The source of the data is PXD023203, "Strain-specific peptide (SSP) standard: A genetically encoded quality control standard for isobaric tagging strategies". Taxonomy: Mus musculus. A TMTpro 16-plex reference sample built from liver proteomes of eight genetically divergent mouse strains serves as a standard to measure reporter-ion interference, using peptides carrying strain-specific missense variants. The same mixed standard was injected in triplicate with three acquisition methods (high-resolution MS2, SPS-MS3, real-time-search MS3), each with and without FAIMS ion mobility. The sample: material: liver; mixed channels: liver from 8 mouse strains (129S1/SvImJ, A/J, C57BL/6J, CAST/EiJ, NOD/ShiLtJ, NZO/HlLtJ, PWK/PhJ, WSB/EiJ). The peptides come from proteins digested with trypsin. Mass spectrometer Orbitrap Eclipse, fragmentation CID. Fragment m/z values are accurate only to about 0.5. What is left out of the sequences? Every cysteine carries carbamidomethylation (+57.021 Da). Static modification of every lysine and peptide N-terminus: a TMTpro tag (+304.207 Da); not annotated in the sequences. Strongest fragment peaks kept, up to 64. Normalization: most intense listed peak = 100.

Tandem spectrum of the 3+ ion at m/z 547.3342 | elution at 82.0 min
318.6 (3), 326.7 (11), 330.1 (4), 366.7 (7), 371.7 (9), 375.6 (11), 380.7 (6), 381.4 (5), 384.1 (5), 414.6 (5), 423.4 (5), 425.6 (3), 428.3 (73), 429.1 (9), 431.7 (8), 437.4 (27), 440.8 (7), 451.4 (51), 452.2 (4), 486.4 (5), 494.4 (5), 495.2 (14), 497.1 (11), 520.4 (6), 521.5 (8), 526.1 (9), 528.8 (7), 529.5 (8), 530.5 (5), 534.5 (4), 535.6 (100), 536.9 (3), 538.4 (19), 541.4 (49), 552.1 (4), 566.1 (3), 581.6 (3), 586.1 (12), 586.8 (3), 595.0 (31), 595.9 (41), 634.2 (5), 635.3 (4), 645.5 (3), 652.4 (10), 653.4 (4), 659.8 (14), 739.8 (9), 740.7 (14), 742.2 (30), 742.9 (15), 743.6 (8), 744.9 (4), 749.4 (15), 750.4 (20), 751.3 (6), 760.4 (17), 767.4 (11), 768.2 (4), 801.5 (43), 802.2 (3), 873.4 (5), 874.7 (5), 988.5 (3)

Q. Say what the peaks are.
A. 451.4 is y1; 538.4 is y2; 652.4 is y3; 326.7 is y3++; 767.4 is y4; 440.8 is y5++; 760.4 is b5; 873.4 is b6; 437.4 is b6++; 988.5 is b7; 495.2 is b7++; 520.4 is y2-H2O; 749.4 is y4-H2O; 750.4 is y4-NH3; 431.7 is y5-H2O++; 371.7 is b5-H2O++; 428.3 is b6-H2O++; 541.4 is prec-H2O+++; 452.2 is y1 iso1; 653.4 is y3 iso1; 751.3 is y4-NH3 iso1; 768.2 is y4 iso1

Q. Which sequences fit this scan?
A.
1. ILGATIDNSK	99%

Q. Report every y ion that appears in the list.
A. y1, y2, y3, y4 and y5.